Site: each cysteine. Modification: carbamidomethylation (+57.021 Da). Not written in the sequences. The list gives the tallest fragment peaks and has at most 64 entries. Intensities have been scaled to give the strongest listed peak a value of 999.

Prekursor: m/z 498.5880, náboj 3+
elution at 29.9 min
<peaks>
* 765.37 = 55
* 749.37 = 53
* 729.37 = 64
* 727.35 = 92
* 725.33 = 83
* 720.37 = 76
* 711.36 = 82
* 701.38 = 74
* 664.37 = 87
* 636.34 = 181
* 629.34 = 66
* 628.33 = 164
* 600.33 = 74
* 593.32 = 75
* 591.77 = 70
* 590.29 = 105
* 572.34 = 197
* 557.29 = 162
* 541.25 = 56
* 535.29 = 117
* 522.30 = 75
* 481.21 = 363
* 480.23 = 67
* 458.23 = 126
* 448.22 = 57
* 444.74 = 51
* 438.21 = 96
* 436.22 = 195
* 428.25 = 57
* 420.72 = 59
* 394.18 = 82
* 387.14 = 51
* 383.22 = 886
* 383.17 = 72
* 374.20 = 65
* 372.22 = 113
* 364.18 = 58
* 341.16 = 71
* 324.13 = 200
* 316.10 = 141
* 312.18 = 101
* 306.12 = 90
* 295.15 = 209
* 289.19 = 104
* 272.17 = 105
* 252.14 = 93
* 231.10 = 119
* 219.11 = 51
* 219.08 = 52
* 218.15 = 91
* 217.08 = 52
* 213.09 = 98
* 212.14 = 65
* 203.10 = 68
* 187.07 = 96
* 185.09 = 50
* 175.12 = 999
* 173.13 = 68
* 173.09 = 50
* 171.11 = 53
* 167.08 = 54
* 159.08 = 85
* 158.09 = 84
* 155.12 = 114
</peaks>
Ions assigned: y2 = 218.15 | y3 = 289.19 | y4-CH4SO = 372.22 | b4 = 428.25 | y4 = 436.22 | y5 = 535.29 | b5 = 557.29 | y6-CH4SO = 572.34 | a6 = 600.33 | b6 = 628.33 | y6 = 636.34 | a7 = 701.38 | b7-H2O = 711.36 | b7 = 729.37 | y7 = 765.37
Assignment: KIGEEATETVM[Oxidation]AAK
Reliability: very strong, 99%
Could also be: none
Modifications: oxidation on M11
Calculated monoisotopic mass: 1492.7443 Da
Explained intensity: 22%
Bond coverage: 9 of 13
Protein match: Phosphoribosyl-ATP pyrophosphatase (hisE, Q1LIB4)
Species: Cupriavidus metallidurans
Order not shown by the fragments: K1-E4, A13-K14

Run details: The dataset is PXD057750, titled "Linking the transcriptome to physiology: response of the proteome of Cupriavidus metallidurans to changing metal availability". This one is from Cupriavidus metallidurans CH34. Conditions of this sample: medium: Tris-buffered mineral salt medium with sodium gluconate. The digesting enzyme was trypsin. Peptides were fragmented with HCD and the spectra were recorded on Orbitrap Exploris 480.